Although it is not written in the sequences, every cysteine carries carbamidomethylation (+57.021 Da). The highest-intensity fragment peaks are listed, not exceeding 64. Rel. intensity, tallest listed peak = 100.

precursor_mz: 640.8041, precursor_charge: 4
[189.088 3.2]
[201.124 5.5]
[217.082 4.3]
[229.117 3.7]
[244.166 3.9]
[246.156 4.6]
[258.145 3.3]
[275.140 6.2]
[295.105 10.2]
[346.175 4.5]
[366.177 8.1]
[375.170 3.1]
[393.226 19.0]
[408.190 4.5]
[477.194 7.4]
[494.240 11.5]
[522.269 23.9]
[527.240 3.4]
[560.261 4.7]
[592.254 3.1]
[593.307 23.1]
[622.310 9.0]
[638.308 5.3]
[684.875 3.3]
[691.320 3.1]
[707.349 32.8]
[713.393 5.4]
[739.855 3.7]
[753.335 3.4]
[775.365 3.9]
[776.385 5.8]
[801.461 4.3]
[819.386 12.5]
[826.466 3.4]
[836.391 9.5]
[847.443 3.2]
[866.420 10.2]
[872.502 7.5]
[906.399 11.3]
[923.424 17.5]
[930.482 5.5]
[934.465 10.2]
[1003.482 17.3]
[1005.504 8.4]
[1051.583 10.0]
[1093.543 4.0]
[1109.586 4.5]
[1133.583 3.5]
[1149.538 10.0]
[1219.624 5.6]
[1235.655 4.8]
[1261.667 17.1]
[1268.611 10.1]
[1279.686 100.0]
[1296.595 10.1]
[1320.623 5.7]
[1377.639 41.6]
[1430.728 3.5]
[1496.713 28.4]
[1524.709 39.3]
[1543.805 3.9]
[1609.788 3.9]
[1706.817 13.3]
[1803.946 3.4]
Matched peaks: 1377.639 b13, 1524.709 b14, 707.349 y6, 1496.713 a14, 522.269 y4, 593.307 y5, 393.226 y3, 923.424 y8, 1003.482 b9, 1706.817 b16-H2O, 494.240 b5, 906.399 y8-NH3, 866.420 b8, 836.391 y7, 366.177 b3, 1320.623 b12, 201.124 a2, 246.156 y2, 217.082 internal SE, 229.117 b2, 753.335 b7, 189.088 internal SE-CO, 375.170 internal PGYG
Top hit: VEHGAQMIHPGYGFLSENAEFAR
Conf.: 99%
Mods: none; Calculated mass: 2559.1965 Da; Share of listed intensity explained: 50%; Bond coverage: 16 of 22; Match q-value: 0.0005; Protein match: Pyruvate carboxylase (SMACR_05967, A0A8S8ZUM7); Residues: 94-116; Taxon: Sordaria macrospora; Peptide ends: one end was not made by the enzyme

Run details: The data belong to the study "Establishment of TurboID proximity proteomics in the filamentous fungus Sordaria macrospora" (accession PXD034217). This sample is of Sordaria macrospora origin. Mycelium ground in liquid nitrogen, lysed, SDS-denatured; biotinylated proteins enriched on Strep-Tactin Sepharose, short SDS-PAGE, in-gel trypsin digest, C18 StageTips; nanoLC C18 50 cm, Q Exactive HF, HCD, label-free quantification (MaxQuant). Protein cleavage by trypsin. MS/MS acquired on Q Exactive HF. Peaks come from MaxQuant's processed lists, in which most multiply charged fragments are given as 1+.